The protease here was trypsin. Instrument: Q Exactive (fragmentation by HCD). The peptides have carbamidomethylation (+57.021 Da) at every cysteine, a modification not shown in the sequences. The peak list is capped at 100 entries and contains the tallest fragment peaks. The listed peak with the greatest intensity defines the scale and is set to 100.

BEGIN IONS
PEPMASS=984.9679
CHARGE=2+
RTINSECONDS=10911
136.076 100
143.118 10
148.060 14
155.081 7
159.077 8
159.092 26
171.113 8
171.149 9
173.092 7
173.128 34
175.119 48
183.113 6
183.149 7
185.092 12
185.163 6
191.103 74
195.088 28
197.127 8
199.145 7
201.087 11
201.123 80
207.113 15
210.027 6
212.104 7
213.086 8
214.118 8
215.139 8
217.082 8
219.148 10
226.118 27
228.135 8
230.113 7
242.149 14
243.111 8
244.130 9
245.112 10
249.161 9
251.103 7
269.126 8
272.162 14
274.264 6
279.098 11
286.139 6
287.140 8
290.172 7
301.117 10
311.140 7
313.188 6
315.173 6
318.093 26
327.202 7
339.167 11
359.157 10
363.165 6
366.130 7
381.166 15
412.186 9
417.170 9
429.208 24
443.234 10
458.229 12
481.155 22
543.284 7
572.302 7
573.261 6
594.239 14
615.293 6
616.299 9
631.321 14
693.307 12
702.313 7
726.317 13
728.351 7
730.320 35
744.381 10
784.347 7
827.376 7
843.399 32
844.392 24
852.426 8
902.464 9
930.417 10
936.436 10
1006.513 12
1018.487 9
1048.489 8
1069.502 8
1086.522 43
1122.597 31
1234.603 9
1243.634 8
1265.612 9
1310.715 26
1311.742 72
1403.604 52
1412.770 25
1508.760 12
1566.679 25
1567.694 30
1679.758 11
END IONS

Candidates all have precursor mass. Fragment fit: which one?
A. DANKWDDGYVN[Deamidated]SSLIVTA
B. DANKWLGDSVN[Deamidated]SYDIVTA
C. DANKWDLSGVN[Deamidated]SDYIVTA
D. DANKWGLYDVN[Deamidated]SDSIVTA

DANKWDLSGVN[Deamidated]SDYIVTA (C).

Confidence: 0.95
Annotated peaks: 136.076: Y immonium; 159.077: a2; 159.092: W immonium; 173.092: y2-H2O; 191.103: y2; 226.118: SGV-H2O internal; 244.130: SGV internal; 272.162: y3-H2O; 290.172: y3; 301.117: b3; 318.093: N[Deamidated]SD internal; 359.157: SGVN[Deamidated] internal; 366.130: SDY internal; 412.186: b4-NH3; 429.208: b4; 481.155: N[Deamidated]SDY internal; 615.293: b5; 693.307: b13-H2O^2+; 702.313: b13^2+; 730.320: b6; 843.399: b7; 930.417: b8; 1069.502: b10-NH3; 1086.522: b10; 1403.604: b13; 1566.679: b14; 1567.694: b14 13C; 1679.758: b15